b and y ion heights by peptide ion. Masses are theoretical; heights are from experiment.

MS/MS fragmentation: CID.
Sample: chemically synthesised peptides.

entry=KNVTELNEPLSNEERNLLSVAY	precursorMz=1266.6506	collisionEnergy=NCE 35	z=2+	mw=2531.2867
m/z  relative abundance  annotation
1176.114  100  b21²⁺
1140.595  91  b20²⁺
1604.828  66  y14
1047.545  53  b18²⁺
928.473  30  b8
1091.061  30  b19²⁺
1202.603  26  y21²⁺
1394.691  18  y12
1847.913  16  y16
1733.870  14  y15
935.531  14  y8
1064.573  12  y9
1960.997  12  y17
991.003  11  b17²⁺
1138.610  11  b10
1025.526  9  b9
1468.728  9  b13
1225.642  8  b11
1193.616  8  y10
1307.659  7  y11
799.389  6  b14²⁺
799.431  6  b7
934.461  6  b16²⁺
685.388  5  b6
572.304  5  b5
1753.871  5  b15
1597.770  5  b14
779.430  4  y7
665.387  4  y6
981.002  3  y17²⁺
1507.775  3  y13
754.391  3  y13²⁺
1045.524  3  y18²⁺
654.333  3  y11²⁺
1339.685  3  b12
1980.999  2  b17
1867.914  2  b16
867.439  2  y15²⁺
552.303  2  y5
924.460  2  y16²⁺
613.325  2  b11²⁺
1145.582  2  y20²⁺
439.219  1  y4
670.346  1  b12²⁺
877.439  1  b15²⁺
443.261  1  b4

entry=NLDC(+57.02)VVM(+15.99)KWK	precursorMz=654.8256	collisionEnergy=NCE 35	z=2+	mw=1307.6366
m/z  relative abundance  annotation
707.391  100  y5
1081.517  97  y8
541.262  86  y8²⁺
966.490  77  y7
608.323  66  y4
1162.538  59  b9
483.749  51  y7²⁺
597.804  51  y9²⁺
602.260  44  b5
976.459  39  b8
333.192  39  y2
228.134  32  b2
806.459  32  y6
701.329  23  b6
581.773  22  b9²⁺
461.287  21  y3
343.161  20  b3
848.364  17  b7
503.192  12  b4
354.199  5  y5²⁺
1194.601  1  y9

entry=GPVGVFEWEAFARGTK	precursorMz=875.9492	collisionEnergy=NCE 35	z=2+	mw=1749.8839
m/z  relative abundance  annotation
1341.659  100  y11
1065.548  88  y9
749.378  83  y13²⁺
750.426  59  y7
1194.590  54  y10
679.389  31  y6
671.333  26  y11²⁺
847.438  19  y15²⁺
1497.749  19  y13
798.912  18  y14²⁺
532.320  17  y5
720.867  17  y12²⁺
410.240  13  b5
1001.473  13  b9
802.896  12  b15²⁺
1446.716  11  b13
686.351  11  b7
461.283  9  y4
557.308  9  b6
1072.510  8  b10
752.373  7  b14²⁺
879.468  7  y8
1219.578  7  b11
533.277  6  y9²⁺
1440.727  6  y12
723.862  6  b13²⁺
305.182  5  y3
1604.786  5  b15
1596.817  4  y14
1290.615  4  b12
311.171  3  b4
1503.738  3  b14
597.799  2  y10²⁺
440.238  2  y8²⁺
254.150  1  b3
248.160  1  y2

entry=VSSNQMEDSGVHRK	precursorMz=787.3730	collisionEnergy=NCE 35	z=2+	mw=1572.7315
m/z  relative abundance  annotation
683.395  100  y6
694.323  33  y12²⁺
891.351  31  b8
714.320  24  b13²⁺
1058.505  24  y9
737.839  22  y13²⁺
798.422  18  y7
927.464  17  y8
440.273  13  y3
1271.532  10  b12
596.363  8  y5
650.807  6  y11²⁺
303.214  6  y2
516.241  5  b5
647.282  4  b6
1134.473  4  b11
539.341  3  y4
776.324  2  b7
1186.563  2  y10
1035.405  2  b10
1427.633  2  b13
593.785  2  y10²⁺
1387.638  1  y12
464.236  1  y8²⁺
978.383  1  b9
388.183  1  b4
1300.606  1  y11
636.270  1  b12²⁺
274.140  1  b3

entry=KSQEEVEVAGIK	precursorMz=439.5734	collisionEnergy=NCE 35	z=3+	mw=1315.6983
m/z  relative abundance  annotation
415.698  100  b7²⁺
616.366  96  y6
602.278  75  b5
487.264  67  y9²⁺
487.324  67  y5
317.218  50  y3
500.751  48  b9²⁺
358.221  47  y7²⁺
351.177  46  b6²⁺
388.255  44  y4
465.232  35  b8²⁺
701.346  26  b6
585.804  26  b11²⁺
301.643  18  b5²⁺
308.687  17  y6²⁺
715.435  16  y7
830.389  15  b7
422.742  14  y8²⁺
244.166  12  y5²⁺
473.235  10  b4
529.262  8  b10²⁺
594.809  7  y11²⁺
147.113  7  y1
260.197  6  y2
216.134  5  b2
344.193  4  b3
929.457  3  b8
551.293  2  y10²⁺
1057.516  2  b10
194.631  1  y4²⁺
159.113  1  y3²⁺
237.121  1  b4²⁺
844.477  1  y8
1000.495  1  b9